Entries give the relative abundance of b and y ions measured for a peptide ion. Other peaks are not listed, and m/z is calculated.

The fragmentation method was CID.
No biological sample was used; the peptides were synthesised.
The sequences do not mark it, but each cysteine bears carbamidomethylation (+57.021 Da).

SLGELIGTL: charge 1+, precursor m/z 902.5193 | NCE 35
387.1874, 3 (b4)
403.2551, 10 (y4)
500.2715, 43 (b5)
516.3392, 22 (y5)
613.3555, 96 (b6)
645.3818, 6 (y6)
670.3770, 22 (b7)
702.4033, 13 (y7)
771.4247, 100 (b8)

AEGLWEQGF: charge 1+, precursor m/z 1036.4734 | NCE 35
351.1663, 9 (y3)
371.1925, 3 (b4)
480.2089, 15 (y4)
557.2719, 35 (b5)
666.2882, 45 (y5)
686.3144, 61 (b6)
779.3723, 14 (y6)
814.3730, 100 (b7)
836.3937, 30 (y7)
871.3945, 56 (b8)
965.4363, 2 (y8)

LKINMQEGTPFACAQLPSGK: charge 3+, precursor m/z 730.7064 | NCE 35
242.1863, 2 (b2)
291.1663, 3 (y3)
355.2704, 2 (b3)
388.2191, 44 (y4)
429.2311, 1 (b7^2)
430.7184, 7 (y8^2)
466.2369, 5 (y9^2)
469.3133, 1 (b4)
501.3031, 16 (y5)
508.2657, 6 (b9^2)
556.7921, 2 (b10^2)
588.2975, 100 (y11^2)
600.3538, 9 (b5)
629.3617, 20 (y6)
630.3263, 11 (b11^2)
638.8214, 4 (y12^2)
665.8448, 7 (b12^2)
667.3321, 12 (y13^2)
700.3988, 21 (y7)
745.8602, 2 (b13^2)
781.3787, 11 (b14^2)
795.8827, 5 (y15^2)
845.4080, 15 (b15^2)
857.4550, 6 (b7)
860.4294, 30 (y8)
861.4029, 14 (y16^2)
901.9500, 32 (b16^2)
914.4764, 5 (b8)
918.4244, 2 (y17^2)
931.4666, 19 (y9)
950.4764, 2 (b17^2)
974.9664, 5 (y18^2)
993.9924, 2 (b18^2)
1015.5241, 48 (b9)
1022.5032, 3 (b19^2)
1039.0139, 2 (y19^2)
1078.5350, 4 (y10)
1112.5769, 1 (b10)
1175.5878, 11 (y11)
1259.6453, 2 (b11)
1330.6824, 4 (b12)

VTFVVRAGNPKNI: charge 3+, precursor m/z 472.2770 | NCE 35
201.1234, 12 (b2)
415.7478, 3 (b8^2)
435.2512, 3 (y8^2)
447.2602, 2 (b4)
484.7854, 12 (y9^2)
534.3196, 13 (y10^2)
585.3355, 2 (y5)
607.8538, 100 (y11^2)
642.3569, 3 (y6)
658.3777, 10 (y12^2)

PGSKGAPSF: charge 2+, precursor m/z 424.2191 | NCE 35
155.0815, 10 (b2)
166.0863, 52 (y1)
185.6079, 15 (b4^2)
214.1186, 2 (b5^2)
242.1135, 6 (b3)
253.1183, 24 (y2)
298.1635, 21 (b7^2)
341.6796, 73 (b8^2)
347.1819, 1 (y7^2)
350.1711, 100 (y3)
370.2085, 27 (b4)
375.6927, 3 (y8^2)
478.2296, 5 (y5)
498.2671, 88 (b6)
595.3198, 34 (b7)
606.3246, 5 (y6)
682.3519, 72 (b8)
693.3566, 27 (y7)
750.3781, 54 (y8)

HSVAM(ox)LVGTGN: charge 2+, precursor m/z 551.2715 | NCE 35
190.0822, 8 (y2)
291.1299, 4 (y3)
348.1514, 48 (y4)
377.6995, 3 (b7^2)
395.2037, 3 (b4)
406.2102, 1 (b8^2)
447.2198, 14 (y5)
456.7340, 9 (b9^2)
485.2448, 4 (b10^2)
542.2391, 26 (b5)
560.3038, 6 (y6)
655.3232, 15 (b6)
707.3392, 3 (y7)
754.3916, 100 (b7)
778.3763, 2 (y8)
811.4131, 8 (b8)
912.4608, 22 (b9)
969.4822, 14 (b10)

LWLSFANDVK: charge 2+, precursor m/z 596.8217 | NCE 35
246.1812, 4 (y2)
273.6477, 1 (y5^2)
300.1707, 55 (b2)
361.2082, 1 (y3)
413.2547, 16 (b3)
447.2400, 2 (y8^2)
475.2511, 6 (y4)
500.2867, 7 (b4)
540.2797, 5 (y9^2)
546.2882, 14 (y5)
647.3552, 4 (b5)
693.3566, 14 (y6)
718.3923, 3 (b6)
780.3887, 53 (y7)
893.4727, 100 (y8)
947.4622, 5 (b8)
1046.5305, 4 (b9)
1079.5520, 2 (y9)

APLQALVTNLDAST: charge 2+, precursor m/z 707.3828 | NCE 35
594.3610, 33 (b6)
693.4294, 100 (b7)
721.3363, 50 (y7)
820.4047, 17 (y8)
1021.6041, 33 (b10)
1136.6310, 17 (b11)
1207.6681, 67 (b12)

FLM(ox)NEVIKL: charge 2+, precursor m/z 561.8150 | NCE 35
260.1969, 57 (y2)
261.1598, 18 (b2)
373.2809, 17 (y3)
408.1952, 9 (b3)
472.3493, 11 (y4)
488.2808, 10 (y8^2)
496.2677, 9 (b8^2)
522.2381, 3 (b4)
601.3920, 3 (y5)
651.2807, 11 (b5)
715.4349, 25 (y6)
750.3491, 27 (b6)
862.4703, 64 (y7)
863.4332, 100 (b7)
975.5543, 2 (y8)
991.5281, 6 (b8)

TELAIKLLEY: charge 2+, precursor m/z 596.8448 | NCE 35
182.0812, 22 (y1)
231.0975, 48 (b2)
311.1237, 24 (y2)
344.1816, 32 (b3)
415.2187, 39 (b4)
424.2078, 6 (y3)
425.2577, 2 (y7^2)
441.7866, 7 (b8^2)
481.7997, 10 (y8^2)
506.3079, 32 (b9^2)
528.3028, 48 (b5)
537.2919, 11 (y4)
546.3210, 4 (y9^2)
656.3978, 6 (b6)
665.3868, 63 (y5)
769.4818, 11 (b7)
778.4709, 53 (y6)
849.5081, 50 (y7)
882.5659, 100 (b8)
962.5921, 77 (y8)
1011.6085, 100 (b9)

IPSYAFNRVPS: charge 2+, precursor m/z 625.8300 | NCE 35
203.1026, 31 (y2)
211.1441, 5 (b2)
298.1761, 3 (b3)
302.1711, 4 (y3)
395.7140, 4 (y7^2)
458.2722, 8 (y4)
461.2395, 10 (b4)
475.2481, 16 (b8^2)
477.2456, 2 (y8^2)
520.7616, 2 (y9^2)
524.7823, 72 (b9^2)
532.2766, 10 (b5)
569.2880, 93 (y10^2)
572.3151, 16 (y5)
573.3087, 20 (b10^2)
679.3450, 4 (b6)
719.3835, 37 (y6)
790.4206, 32 (y7)
793.3879, 3 (b7)
949.4890, 9 (b8)
953.4839, 11 (y8)
1040.5160, 24 (y9)
1048.5575, 100 (b9)
1137.5687, 6 (y10)

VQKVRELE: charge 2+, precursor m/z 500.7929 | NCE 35
148.0604, 2 (y1)
228.1343, 41 (b2)
261.1445, 6 (y2)
356.2292, 5 (b3)
370.7243, 7 (b6^2)
387.2294, 38 (y6^2)
427.2664, 46 (b7^2)
451.2587, 23 (y7^2)
455.2976, 15 (b4)
546.2882, 22 (y4)
611.3987, 3 (b5)
645.3566, 53 (y5)
740.4413, 7 (b6)
773.4516, 100 (y6)
853.5254, 7 (b7)

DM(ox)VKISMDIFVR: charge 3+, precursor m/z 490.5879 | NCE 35
175.1190, 4 (y1)
211.1315, 4 (y3^2)
245.6201, 4 (b4^2)
263.0696, 10 (b2)
267.6736, 9 (y4^2)
274.1874, 15 (y2)
325.1870, 6 (y5^2)
345.6782, 6 (b6^2)
362.1380, 9 (b3)
390.7073, 7 (y6^2)
411.1984, 10 (b7^2)
421.2558, 100 (y3)
434.2233, 10 (y7^2)
468.7119, 49 (b8^2)
525.2539, 25 (b9^2)
534.3398, 29 (y4)
554.8128, 12 (y9^2)
598.7881, 9 (b10^2)
603.3171, 7 (b5)
604.3470, 49 (y10^2)
648.3223, 6 (b11^2)
649.3668, 38 (y5)
690.3491, 10 (b6)
780.4073, 12 (y6)
821.3896, 9 (b7)
867.4393, 3 (y7)
936.4165, 28 (b8)
1049.5006, 4 (b9)

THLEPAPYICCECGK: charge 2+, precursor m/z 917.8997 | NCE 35
352.1979, 18 (b3)
364.1649, 2 (y3)
463.6801, 2 (y7^2)
481.2405, 37 (b4)
493.2075, 1 (y4)
578.2933, 1 (b5)
593.7381, 1 (y9^2)
649.3304, 12 (b6)
653.2382, 3 (y5)
677.7831, 4 (y11^2)
746.3832, 2 (b7)
798.8464, 3 (y13^2)
813.2688, 13 (y6)
844.8469, 1 (b14^2)
867.3759, 6 (y14^2)
909.4465, 14 (b8)
926.3528, 2 (y7)
1022.5306, 8 (b9)
1182.5612, 1 (b10)
1186.4690, 30 (y9)
1257.5061, 4 (y10)
1354.5588, 100 (y11)
1471.6344, 2 (b12)
1483.6014, 17 (y12)
1596.6855, 16 (y13)